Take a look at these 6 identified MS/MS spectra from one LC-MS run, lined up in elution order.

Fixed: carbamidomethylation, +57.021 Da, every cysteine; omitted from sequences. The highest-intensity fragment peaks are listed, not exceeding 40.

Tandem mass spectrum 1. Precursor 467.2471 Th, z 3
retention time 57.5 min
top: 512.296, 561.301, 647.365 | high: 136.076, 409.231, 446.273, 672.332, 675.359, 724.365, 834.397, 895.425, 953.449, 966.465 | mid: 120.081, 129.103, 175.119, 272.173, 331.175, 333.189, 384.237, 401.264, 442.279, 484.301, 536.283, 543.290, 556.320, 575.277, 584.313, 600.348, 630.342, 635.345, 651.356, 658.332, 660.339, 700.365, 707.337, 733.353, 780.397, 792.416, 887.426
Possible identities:
#1 RNLQYYDISAR selected as M+1 0.99
Residues whose order the peaks leave open: R1-L3, S9-A10
Marked peaks:
561.301 y5
512.296 b4
647.365 a5
675.359 b5
446.273 y4
724.365 y6
953.449 b7
136.076 Imm-Y
887.426 y7
175.119 y1
543.290 y5-H2O
333.189 y3
484.301 a4
707.337 y6-NH3
658.332 b5-NH3
384.237 b3

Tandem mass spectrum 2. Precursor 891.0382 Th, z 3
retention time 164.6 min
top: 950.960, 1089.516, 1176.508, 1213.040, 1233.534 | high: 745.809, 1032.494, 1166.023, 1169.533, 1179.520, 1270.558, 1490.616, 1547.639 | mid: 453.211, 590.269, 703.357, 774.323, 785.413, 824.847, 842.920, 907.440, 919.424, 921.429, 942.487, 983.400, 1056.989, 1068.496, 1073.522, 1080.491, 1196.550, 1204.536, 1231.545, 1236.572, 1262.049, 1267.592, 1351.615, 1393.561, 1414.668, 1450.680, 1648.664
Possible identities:
#1 ENFWEMADTGPCGPCSEIHYDR 0.90
Residues whose order the peaks leave open: E1-E5, M6-D8, P14-C15, S16-E17, Y20-R22
Marked peaks:
1233.534 y10
1176.508 y9
1547.639 y13
1490.616 y12
745.809 y12²⁺
590.269 y4
919.424 y7
774.323 y13²⁺
1393.561 y11
824.847 y14²⁺
703.357 y5
453.211 y3
983.400 y17²⁺

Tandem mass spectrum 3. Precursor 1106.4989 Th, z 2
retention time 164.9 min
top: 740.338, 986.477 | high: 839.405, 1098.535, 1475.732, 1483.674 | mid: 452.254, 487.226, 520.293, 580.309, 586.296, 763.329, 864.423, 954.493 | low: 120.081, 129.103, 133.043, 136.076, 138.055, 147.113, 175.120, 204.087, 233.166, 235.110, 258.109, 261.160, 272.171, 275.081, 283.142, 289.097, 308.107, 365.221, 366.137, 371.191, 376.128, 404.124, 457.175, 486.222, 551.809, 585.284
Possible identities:
#1 LFCNEGNM[Oxidation]ELFVCQSFAK selected as M+2 0.85
Residues whose order the peaks leave open: L1-F2, C3-L10, F16-A17
Marked peaks:
986.477 y8
740.338 y6
839.405 y7
452.254 y4
580.309 y5
404.124 internal CNE
275.081 internal CN
365.221 y3
376.128 internal CQS
289.097 internal CQ
120.081 Imm-F
261.160 b2
233.166 a2
129.103 y1-H2O
308.107 internal FC
235.110 internal SF
133.043 Imm-C(cam)
147.113 y1

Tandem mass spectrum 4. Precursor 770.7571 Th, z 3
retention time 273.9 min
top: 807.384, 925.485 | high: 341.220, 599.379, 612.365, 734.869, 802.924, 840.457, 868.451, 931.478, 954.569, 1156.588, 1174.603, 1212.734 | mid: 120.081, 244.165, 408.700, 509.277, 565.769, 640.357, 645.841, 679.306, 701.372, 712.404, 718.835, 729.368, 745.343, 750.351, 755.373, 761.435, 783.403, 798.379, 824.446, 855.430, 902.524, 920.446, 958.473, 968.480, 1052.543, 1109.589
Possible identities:
#1 TNTATAANAAAVNALLQTLSAPPK selected as M+1 0.85
Taxon: Toxoplasma gondii | Residues whose order the peaks leave open: T1-N8, V12-L15, L16-T18, L19-A21, P23-K24
Marked peaks:
341.220 y3
612.365 y6
954.569 y9
958.473 b11
824.446 y8-NH3
798.379 b9-H2O
745.343 b8
244.165 y2

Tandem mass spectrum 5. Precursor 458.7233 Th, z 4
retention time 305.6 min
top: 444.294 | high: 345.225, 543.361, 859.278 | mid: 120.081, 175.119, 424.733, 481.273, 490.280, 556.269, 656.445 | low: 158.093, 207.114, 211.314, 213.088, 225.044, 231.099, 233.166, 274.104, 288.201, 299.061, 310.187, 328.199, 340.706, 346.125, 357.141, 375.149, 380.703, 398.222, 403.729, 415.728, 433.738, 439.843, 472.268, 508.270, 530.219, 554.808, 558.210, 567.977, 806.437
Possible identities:
#1 SGETEDSFIADLVVGLR, carrying an aluminium ion in place of three protons (+23.958 Da) at an undetermined site 0.90
Marked peaks:
444.294 y4
345.225 y3
543.361 y5
481.273 y9-H2O²⁺
490.280 y9²⁺
120.081 Imm-F
424.733 y8-H2O²⁺
656.445 y6
175.119 y1
554.808 y10-H2O²⁺
357.141 b4-H2O
328.199 y3-NH3
375.149 b4
346.125 internal TED
274.104 b3
433.738 y8²⁺
231.099 internal ET
288.201 y2
158.093 y1-NH3
213.088 internal ET-H2O
398.222 y7²⁺

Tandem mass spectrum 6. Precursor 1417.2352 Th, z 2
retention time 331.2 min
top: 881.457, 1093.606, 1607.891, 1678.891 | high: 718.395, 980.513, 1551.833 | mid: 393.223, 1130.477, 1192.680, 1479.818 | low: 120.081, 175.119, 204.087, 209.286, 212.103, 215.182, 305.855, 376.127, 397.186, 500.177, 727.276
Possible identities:
#1 FFCTNVASGGLAGASSLVIVYPLDFAR selected as M+1 0.85
Taxon: Toxoplasma gondii | Residues whose order the peaks leave open: F1-L11, G13-A14, S15-L17, P22-D24, F25-A26
Marked peaks:
1607.891 y15
881.457 y7
1093.606 y9
1678.891 y16
718.395 y6
980.513 y8
1479.818 y13
1192.680 y10
393.223 y3
376.127 internal CTN
175.119 y1
120.081 Imm-F

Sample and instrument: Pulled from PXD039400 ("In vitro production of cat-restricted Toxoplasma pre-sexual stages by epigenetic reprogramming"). The study's record names Homo sapiens and Toxoplasma gondii RH. The sample: strain: RH AP2XII-1 mAID / AP2XI-2 mAID; material: infected human foreskin fibroblast cells; genotype: AP2XII-1 and AP2XI-2 conditional double knockdown (auxin-inducible degron); treatment: indole-3-acetic acid (AP2 depletion); time: 48 h; medium: DMEM with 10% fetal bovine serum. The peptides come from proteins digested with trypsin. Spectra from Q Exactive HF.